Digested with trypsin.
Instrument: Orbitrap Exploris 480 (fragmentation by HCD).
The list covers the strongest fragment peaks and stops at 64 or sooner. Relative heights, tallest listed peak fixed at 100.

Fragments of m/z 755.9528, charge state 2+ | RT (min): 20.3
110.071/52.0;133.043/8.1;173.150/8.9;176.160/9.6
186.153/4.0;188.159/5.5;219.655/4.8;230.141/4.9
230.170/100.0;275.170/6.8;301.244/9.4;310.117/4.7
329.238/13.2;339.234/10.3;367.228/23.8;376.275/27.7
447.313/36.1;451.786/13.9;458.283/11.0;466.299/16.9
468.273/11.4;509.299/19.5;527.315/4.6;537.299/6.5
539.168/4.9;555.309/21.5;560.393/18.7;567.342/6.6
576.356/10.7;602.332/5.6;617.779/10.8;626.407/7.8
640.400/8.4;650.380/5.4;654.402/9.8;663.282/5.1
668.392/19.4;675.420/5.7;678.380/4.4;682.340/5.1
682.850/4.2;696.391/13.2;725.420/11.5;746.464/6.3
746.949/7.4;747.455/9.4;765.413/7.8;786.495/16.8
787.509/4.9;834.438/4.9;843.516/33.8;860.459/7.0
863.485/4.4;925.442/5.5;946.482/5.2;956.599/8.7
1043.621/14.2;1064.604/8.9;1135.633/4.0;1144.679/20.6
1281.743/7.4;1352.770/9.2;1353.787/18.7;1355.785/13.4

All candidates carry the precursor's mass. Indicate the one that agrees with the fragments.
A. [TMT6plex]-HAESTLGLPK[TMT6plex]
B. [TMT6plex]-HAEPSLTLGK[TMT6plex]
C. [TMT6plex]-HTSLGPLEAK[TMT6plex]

C ([TMT6plex]-HTSLGPLEAK[TMT6plex]). Matched ions (b and y): 4 for A, 4 for B and 15 for C.

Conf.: 99%
Assignments: imm(H) (110.07), cleaved tag (230.17), a1 (339.23), b1 (367.23), y1 (376.28), y2 (447.31), b2 (468.27), a3 (527.32), b3-H2O (537.30), b3 (555.31), y3 (576.36), a4 (640.40), b4-H2O (650.38), b4 (668.39), b5 (725.42), parent-H2O++ (746.95), parent-H2O++ M+1 (747.46), y5 (786.50), y6 (843.52), y7 (956.60), y8 (1043.62), b8 (1064.60), b9 (1135.63), y9 (1144.68)